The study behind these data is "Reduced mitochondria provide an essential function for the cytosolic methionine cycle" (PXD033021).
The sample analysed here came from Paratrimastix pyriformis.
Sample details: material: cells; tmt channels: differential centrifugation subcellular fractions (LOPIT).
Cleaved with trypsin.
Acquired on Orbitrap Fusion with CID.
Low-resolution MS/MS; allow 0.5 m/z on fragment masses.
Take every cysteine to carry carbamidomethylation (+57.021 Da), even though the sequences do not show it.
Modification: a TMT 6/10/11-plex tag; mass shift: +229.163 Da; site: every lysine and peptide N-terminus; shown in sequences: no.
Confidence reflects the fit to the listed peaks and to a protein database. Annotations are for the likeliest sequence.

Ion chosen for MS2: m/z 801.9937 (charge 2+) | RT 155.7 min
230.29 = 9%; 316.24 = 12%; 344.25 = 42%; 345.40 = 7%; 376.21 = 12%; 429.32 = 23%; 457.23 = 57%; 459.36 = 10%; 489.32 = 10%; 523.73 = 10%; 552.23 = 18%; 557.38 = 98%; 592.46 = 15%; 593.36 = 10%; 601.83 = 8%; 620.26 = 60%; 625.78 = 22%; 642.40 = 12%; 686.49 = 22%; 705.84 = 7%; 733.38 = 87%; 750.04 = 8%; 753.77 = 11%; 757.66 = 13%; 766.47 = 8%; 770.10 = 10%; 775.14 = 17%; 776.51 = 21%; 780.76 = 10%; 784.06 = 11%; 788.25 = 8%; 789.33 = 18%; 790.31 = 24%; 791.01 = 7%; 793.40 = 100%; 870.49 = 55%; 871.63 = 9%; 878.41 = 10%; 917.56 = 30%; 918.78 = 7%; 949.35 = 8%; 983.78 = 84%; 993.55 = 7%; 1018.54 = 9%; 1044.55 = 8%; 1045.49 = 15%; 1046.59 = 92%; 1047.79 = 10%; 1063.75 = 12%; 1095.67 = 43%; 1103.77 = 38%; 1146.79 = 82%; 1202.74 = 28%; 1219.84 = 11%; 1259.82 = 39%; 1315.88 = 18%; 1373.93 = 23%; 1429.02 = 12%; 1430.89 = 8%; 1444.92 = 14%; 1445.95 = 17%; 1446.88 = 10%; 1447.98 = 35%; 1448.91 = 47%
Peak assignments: a_1 = 316.24; b_1 = 344.25; a_2 = 429.32; b_2 = 457.23; y_5 = 557.38; a_3 = 592.46; b_3 = 620.26; y_6 = 686.49; b_4 = 733.38; a_5 = 776.51; precursor-H2O(2+) = 793.40; y_8 = 870.49; y_8 13C = 871.63; b_6 = 917.56; y_9 = 983.78; b_7 = 1046.59; b_7 13C = 1047.79; b_8 = 1103.77; y_10 = 1146.79; b_9 = 1202.74; y_11 = 1259.82; b_10 = 1315.88; b_11 = 1429.02
Candidate: NLYLALEGVILR
Confidence: near certain, 99%
PTMs: only the fixed ones; Theoretical neutral mass: 1601.9708 Da; Mass error: +1.3 ppm; Intensity explained: 65%; Species: Paratrimastix pyriformis; Order not fixed by the main ion series: A5-L6